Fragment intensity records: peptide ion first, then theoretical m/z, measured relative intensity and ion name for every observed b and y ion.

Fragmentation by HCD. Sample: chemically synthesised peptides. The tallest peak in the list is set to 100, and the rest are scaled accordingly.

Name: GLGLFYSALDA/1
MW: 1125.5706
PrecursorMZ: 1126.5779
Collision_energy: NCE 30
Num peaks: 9
171.113 23 b2
205.082 16 y2
228.134 100 b3
341.218 77 b4
488.287 61 b5
639.298 30 y6
651.350 32 b6
738.382 13 b7
809.419 38 b8

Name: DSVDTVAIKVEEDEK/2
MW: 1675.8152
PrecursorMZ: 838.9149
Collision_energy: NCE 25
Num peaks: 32
147.113 21 y1
203.066 11 b2
276.155 77 y2
302.135 9 b3
391.182 15 y3
417.162 15 b4
518.209 29 b5
520.225 16 y4
530.780 3 y9^2
580.314 5 y10^2
617.278 15 b6
630.838 45 y11^2
649.268 20 y5
688.315 18 b7
688.351 24 y12^2
737.885 25 y13^2
748.336 34 y6
765.862 2 b14^2
781.401 42 y14^2
801.399 15 b8
876.431 71 y7
929.494 2 b9
989.515 42 y8
1028.562 11 b10
1060.552 100 y9
1157.605 11 b11
1159.620 30 y10
1260.668 14 y11
1286.647 10 b12
1375.695 25 y12
1401.674 54 b13
1530.717 10 b14

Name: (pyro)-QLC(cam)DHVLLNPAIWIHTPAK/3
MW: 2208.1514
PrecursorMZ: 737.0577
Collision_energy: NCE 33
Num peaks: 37
147.113 10 y1
218.150 5 y2
277.158 2 y5^2
315.203 38 y3
333.700 2 y6^2
385.154 2 b3
416.250 21 y4
425.200 3 b7^2
426.740 10 y7^2
481.742 6 b8^2
483.282 9 y8^2
518.801 2 y9^2
538.763 11 b9^2
553.309 31 y5
567.327 21 y10^2
587.290 12 b10^2
622.808 5 b11^2
624.348 3 y11^2
637.240 30 b5
666.393 27 y6
679.350 2 b12^2
680.890 1 y12^2
736.308 49 b6
772.390 2 b13^2
849.392 66 b7
852.473 63 y7
855.496 2 y15^2
962.476 40 b8
965.557 41 y8
1032.030 1 b18^2
1036.594 8 y9
1076.519 100 b9
1133.647 14 y10
1173.572 2 b10
1244.609 16 b11
1247.690 3 y11
1357.693 7 b12

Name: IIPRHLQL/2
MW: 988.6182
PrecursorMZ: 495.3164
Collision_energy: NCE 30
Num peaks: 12
132.102 9 y1
227.175 15 b2
260.160 4 y2
382.232 44 y6^2
429.769 7 b7^2
438.774 6 y7^2
510.303 1 y4
617.388 4 b5
666.405 2 y5
730.472 6 b6
763.457 100 y6
876.541 2 y7

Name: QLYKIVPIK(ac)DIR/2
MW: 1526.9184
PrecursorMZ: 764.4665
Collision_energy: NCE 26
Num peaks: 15
175.119 6 y1
242.150 27 b2
288.203 48 y2
405.213 12 b3
533.308 8 b4
643.895 21 y10^2
646.392 21 b5
700.437 8 y11^2
745.461 27 b6
783.472 100 y6
882.541 79 y7
995.625 69 y8
1123.720 28 y9
1240.730 12 b10
1286.783 42 y10

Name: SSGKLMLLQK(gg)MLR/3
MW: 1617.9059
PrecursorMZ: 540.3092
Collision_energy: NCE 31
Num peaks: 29
175.071 14 b2
175.119 24 y1
288.203 22 y2
331.194 9 y4^2
359.202 7 b7^2
360.188 5 b4
395.224 11 y5^2
415.744 4 b8^2
419.243 55 y3
451.766 18 y6^2
473.272 15 b5
479.773 2 b9^2
508.308 4 y7^2
573.828 4 y8^2
600.842 6 b10^2
604.312 46 b6
630.370 7 y9^2
661.381 93 y4
694.417 7 y10^2
717.396 100 b7
722.928 28 y11^2
766.444 13 y12^2
789.440 88 y5
830.480 27 b8
902.524 25 y6
958.539 8 b9
1015.608 8 y7
1146.649 4 y8
1259.733 2 y9

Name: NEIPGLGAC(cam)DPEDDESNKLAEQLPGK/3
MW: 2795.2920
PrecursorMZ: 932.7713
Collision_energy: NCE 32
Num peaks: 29
147.113 5 y1
204.134 9 y2
244.093 100 b2
301.187 74 y3
357.177 43 b3
414.271 11 y4
511.251 2 b5
542.330 5 y5
624.335 1 b6
657.357 1 y12^2
714.870 1 y13^2
742.409 9 y7
772.384 2 y14^2
855.493 6 y8
885.431 14 y16^2
942.945 3 y17^2
983.588 2 y9
1022.960 2 y18^2
1058.479 1 y19^2
1086.989 6 y20^2
1097.631 1 y10
1143.531 2 y21^2
1172.042 2 y22^2
1184.663 2 y11
1220.568 18 y23^2
1313.706 2 y12
1428.733 3 y13
1543.760 1 y14
1769.855 7 y16

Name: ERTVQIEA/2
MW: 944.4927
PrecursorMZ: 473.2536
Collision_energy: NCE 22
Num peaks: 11
219.098 19 y2
286.151 2 b2
307.666 19 b5^2
332.182 10 y3
364.208 23 b6^2
428.730 47 b7^2
460.240 2 y4
486.267 9 b4
614.326 68 b5
727.410 100 b6
856.452 17 b7

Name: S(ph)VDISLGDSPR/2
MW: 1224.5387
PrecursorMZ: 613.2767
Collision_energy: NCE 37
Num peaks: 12
175.119 11 y1
267.074 4 b2
272.172 9 y2
359.204 43 y3
382.101 9 b3
474.231 5 y4
531.252 39 y5
644.336 31 y6
731.368 100 y7
844.452 36 y8
959.479 33 y9
1058.548 2 y10

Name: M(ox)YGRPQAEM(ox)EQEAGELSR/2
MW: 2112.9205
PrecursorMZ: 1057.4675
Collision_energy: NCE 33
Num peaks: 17
175.119 72 y1
262.151 17 y2
311.106 17 b2
375.235 67 y3
504.278 6 y4
524.229 39 b4
561.299 17 y5
632.336 100 y6
761.379 11 y7
889.437 56 y8
902.418 6 y16^2
949.420 22 b8
983.950 39 y17^2
1018.480 100 y9
1165.515 11 y10
1225.498 11 b10
1590.706 28 y14

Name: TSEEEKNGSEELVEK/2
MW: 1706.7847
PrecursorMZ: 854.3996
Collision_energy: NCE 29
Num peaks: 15
147.113 63 y1
276.155 100 y2
375.224 64 y3
488.308 19 y4
610.749 30 b11^2
617.350 17 y5
667.291 20 b12^2
818.353 21 b7
890.447 25 y8
1004.490 31 y9
1091.449 15 b10
1220.491 79 b11
1333.575 67 b12
1432.644 70 b13
1561.686 21 b14

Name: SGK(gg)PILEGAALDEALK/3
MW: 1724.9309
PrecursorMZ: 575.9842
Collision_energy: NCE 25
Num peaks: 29
147.113 10 y1
260.197 6 y2
331.234 4 y3
344.697 6 y6^2
355.713 13 b6^2
380.216 10 y7^2
387.199 33 b3
415.735 5 y8^2
420.235 17 b7^2
448.745 28 b8^2
460.277 9 y4
484.264 25 b9^2
519.783 7 b10^2
575.304 99 y5
576.325 100 b11^2
597.336 48 b5
633.838 4 b12^2
670.377 17 y13^2
688.388 91 y6
710.420 51 b6
759.425 96 y7
790.420 6 b15^2
830.462 24 y8
839.462 24 b7
887.483 86 y9
896.484 20 b8
967.521 20 b9
1016.526 35 y10
1038.558 13 b10

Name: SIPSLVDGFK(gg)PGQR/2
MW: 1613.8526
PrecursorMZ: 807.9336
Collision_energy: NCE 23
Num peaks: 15
201.123 1 b2
298.176 2 b3
457.252 13 y4
498.292 1 b5
597.361 2 b6
699.390 5 y5
707.875 100 y12^2
712.388 1 b7
846.458 1 y6
903.480 7 y7
1018.506 9 y8
1117.575 6 y9
1158.615 5 b10
1317.691 1 y11
1414.744 3 y12

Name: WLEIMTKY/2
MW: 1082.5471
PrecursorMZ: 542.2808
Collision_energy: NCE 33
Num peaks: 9
182.081 50 y1
300.171 50 b2
310.176 64 y2
411.224 67 y3
429.213 28 b3
542.264 42 y4
655.348 53 y5
784.391 100 y6
897.475 55 y7